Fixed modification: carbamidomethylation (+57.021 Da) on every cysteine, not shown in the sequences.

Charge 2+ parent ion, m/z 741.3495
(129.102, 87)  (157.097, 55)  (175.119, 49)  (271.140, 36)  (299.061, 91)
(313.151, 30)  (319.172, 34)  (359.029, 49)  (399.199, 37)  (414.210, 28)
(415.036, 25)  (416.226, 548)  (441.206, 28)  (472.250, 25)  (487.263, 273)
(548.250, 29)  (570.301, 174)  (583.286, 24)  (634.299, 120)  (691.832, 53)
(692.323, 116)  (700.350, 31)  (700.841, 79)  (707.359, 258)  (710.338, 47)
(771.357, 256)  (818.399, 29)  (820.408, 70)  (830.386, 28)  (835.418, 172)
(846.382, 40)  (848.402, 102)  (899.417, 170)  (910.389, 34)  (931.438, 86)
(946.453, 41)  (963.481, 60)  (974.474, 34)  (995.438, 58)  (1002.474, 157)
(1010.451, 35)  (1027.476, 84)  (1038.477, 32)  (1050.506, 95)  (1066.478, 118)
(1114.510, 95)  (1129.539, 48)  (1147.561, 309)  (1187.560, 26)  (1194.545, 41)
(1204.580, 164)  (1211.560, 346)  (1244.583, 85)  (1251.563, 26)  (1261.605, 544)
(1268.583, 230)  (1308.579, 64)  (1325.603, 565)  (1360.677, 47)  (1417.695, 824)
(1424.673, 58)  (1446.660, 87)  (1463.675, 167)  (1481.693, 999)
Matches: {"GVGGPSQQHM[Oxidation]APGSR": 0.99}
Share of listed intensity explained: 77%; Bonds covered: 13 of 14; Protein match: Sm protein B (LOC118273054, A0A2H1VQ91); Residues whose order the peaks leave open: G13-S14
Matched peaks:
(129.102, 87)[a2]  (157.097, 55)[b2]  (175.119, 49)[y1]  (271.140, 36)[b4]  (299.061, 91)[?]
(313.151, 30)[internal PSQ]  (319.172, 34)[y3]  (359.029, 49)[?]  (399.199, 37)[y4-NH3]  (414.210, 28)[?]
(415.036, 25)[?]  (416.226, 548)[y4]  (441.206, 28)[y8-H2O++]  (472.250, 25)[?]  (487.263, 273)[y5]
(548.250, 29)[?]  (570.301, 174)[y6-CH4SO]  (583.286, 24)[b7]  (634.299, 120)[y6]  (691.832, 53)[?]
(692.323, 116)[?]  (700.350, 31)[?]  (700.841, 79)[?]  (707.359, 258)[y7-CH4SO]  (710.338, 47)[?]
(771.357, 256)[y7]  (818.399, 29)[?]  (820.408, 70)[a9]  (830.386, 28)[b9-H2O]  (835.418, 172)[y8-CH4SO]
(846.382, 40)[?]  (848.402, 102)[b9]  (899.417, 170)[y8]  (910.389, 34)[?]  (931.438, 86)[b10-CH4SO]
(946.453, 41)[?]  (963.481, 60)[y9-CH4SO]  (974.474, 34)[?]  (995.438, 58)[b10]  (1002.474, 157)[b11-CH4SO]
(1010.451, 35)[y9-NH3]  (1027.476, 84)[y9]  (1038.477, 32)[a11]  (1050.506, 95)[y10-CH4SO]  (1066.478, 118)[b11]
(1114.510, 95)[y10]  (1129.539, 48)[?]  (1147.561, 309)[y11-CH4SO]  (1187.560, 26)[?]  (1194.545, 41)[y11-NH3]
(1204.580, 164)[y12-CH4SO]  (1211.560, 346)[y11]  (1244.583, 85)[?]  (1251.563, 26)[y12-NH3]  (1261.605, 544)[y13-CH4SO]
(1268.583, 230)[y12]  (1308.579, 64)[y13-NH3]  (1325.603, 565)[y13]  (1360.677, 47)[y14-CH4SO]  (1417.695, 824)[?]
(1424.673, 58)[y14]  (1446.660, 87)[?]  (1463.675, 167)[?]  (1481.693, 999)[precursor]

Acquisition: The study's record names Spodoptera frugiperda and Trichoplusia ni. Conditions of this sample: strain: High Five; material: cells; extract: tryptic peptides, high pH reversed-phase prefractionated; method: MaxQuant Andromeda peak list, HCD FTMS. Proteins were cut into peptides with trypsin. Multiply charged fragments may be listed at their singly charged m/z, since the data were charge-deconvoluted.